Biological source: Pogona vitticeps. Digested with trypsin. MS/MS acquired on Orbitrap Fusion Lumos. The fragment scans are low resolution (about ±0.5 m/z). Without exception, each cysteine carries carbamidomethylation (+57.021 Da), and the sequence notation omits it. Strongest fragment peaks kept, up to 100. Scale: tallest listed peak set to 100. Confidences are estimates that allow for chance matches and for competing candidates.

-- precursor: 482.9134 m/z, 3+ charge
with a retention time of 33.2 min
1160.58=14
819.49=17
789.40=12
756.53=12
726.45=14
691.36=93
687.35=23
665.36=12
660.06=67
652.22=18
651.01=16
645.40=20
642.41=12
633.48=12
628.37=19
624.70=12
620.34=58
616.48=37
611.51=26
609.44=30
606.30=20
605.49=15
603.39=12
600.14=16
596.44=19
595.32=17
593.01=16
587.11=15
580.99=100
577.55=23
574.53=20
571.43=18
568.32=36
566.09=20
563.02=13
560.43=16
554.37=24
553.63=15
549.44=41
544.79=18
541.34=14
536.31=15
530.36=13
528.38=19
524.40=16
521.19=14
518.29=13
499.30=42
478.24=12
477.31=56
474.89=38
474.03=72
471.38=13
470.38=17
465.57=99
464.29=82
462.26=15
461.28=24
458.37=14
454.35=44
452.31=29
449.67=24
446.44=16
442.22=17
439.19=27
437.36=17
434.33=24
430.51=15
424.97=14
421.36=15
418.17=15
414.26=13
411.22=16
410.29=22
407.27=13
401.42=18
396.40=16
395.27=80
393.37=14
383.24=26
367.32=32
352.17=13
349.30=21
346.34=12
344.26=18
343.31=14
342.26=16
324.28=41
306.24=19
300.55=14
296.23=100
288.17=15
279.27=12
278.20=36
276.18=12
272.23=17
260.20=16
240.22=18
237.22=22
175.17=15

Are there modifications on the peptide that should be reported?
No modifications to list.

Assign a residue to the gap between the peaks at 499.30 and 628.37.
Between the peaks lies a gap of 129.07, matching glutamate (E), for which the residue mass is 129.04.

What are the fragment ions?
278.20 y2
349.30 y3
478.24 y4
549.44 y5
620.34 y6
691.36 y7
346.34 y7(2+)
819.49 y8
410.29 y8(2+)
1160.58 y11
580.99 y11(2+)
616.48 y12(2+)
660.06 y13(2+)
499.30 b5
628.37 b6
414.26 b8(2+)
449.67 b9(2+)
260.20 y2-18
461.28 y4-17
651.01 b13(2+) or y13-18(2+)
477.31 precursor-18(3+)

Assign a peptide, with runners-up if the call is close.
KSAPDEKAAAEAMK
How sure: high, 99%